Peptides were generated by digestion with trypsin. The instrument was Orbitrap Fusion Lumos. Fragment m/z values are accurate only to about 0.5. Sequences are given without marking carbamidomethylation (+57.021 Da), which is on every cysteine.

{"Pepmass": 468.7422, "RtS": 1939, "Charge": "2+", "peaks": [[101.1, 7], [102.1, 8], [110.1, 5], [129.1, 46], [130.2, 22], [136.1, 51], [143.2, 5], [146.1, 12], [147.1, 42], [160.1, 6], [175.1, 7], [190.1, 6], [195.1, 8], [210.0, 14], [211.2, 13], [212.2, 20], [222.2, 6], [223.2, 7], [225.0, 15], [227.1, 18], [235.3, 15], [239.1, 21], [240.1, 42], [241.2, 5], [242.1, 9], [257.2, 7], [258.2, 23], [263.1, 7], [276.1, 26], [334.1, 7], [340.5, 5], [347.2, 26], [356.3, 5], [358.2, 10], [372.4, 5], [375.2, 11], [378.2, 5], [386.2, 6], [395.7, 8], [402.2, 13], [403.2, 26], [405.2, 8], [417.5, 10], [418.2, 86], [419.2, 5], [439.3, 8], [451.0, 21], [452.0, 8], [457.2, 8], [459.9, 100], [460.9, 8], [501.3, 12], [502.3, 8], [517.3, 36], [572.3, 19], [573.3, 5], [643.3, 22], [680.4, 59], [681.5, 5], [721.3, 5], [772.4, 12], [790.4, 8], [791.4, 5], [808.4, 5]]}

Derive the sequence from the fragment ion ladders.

The precursor has m/z 468.7422 and charge 2+, which gives a neutral mass of 935.470 Da.

The y ions, taken from the C-terminus, build up from water plus a proton (19.018):
y1 147.1: +128.1 = K/Q
y2 276.1: +129.0 = E
y3 347.2: +71.1 = A
y4 418.2: +71.0 = A
y5 517.3: +99.1 = V
y6 680.4: +163.1 = Y
y7 808.4: +128.0 = K/Q
Spacing between the final y ion and MH+: 128.1 = K/Q

b series, reading in from the N-terminus, initial value a proton (1.007):
b2 257.2: +256.2 = maybe K/Q + K/Q
b? 790.4: +533.2 = an unread stretch
Going from the last b ion to the whole peptide (MH+ minus water): 128.1 = K/Q

The peptide assignment is QQYVAAEK, for which the calculated mass is 935.471 Da. The masses do not tell K from Q, so that choice is not read from the ladders.

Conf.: secure
What each peak is: 101.1 -> a1, 129.1 -> y1-H2O, 136.1 -> immonium Y, 147.1 -> y1, 239.1 -> b2-H2O, 240.1 -> b2-NH3, 257.2 -> b2, 258.2 -> y2-H2O, 276.1 -> y2, 347.2 -> y3, 402.2 -> b3-H2O, 403.2 -> b3-NH3, 418.2 -> y4, 419.2 -> y4 isotope, 459.9 -> p-H2O^2+, 501.3 -> b4-H2O, 517.3 -> y5, 572.3 -> b5-H2O, 643.3 -> b6-H2O, 680.4 -> y6, 681.5 -> y6 isotope, 772.4 -> b7-H2O, 790.4 -> b7, 808.4 -> y7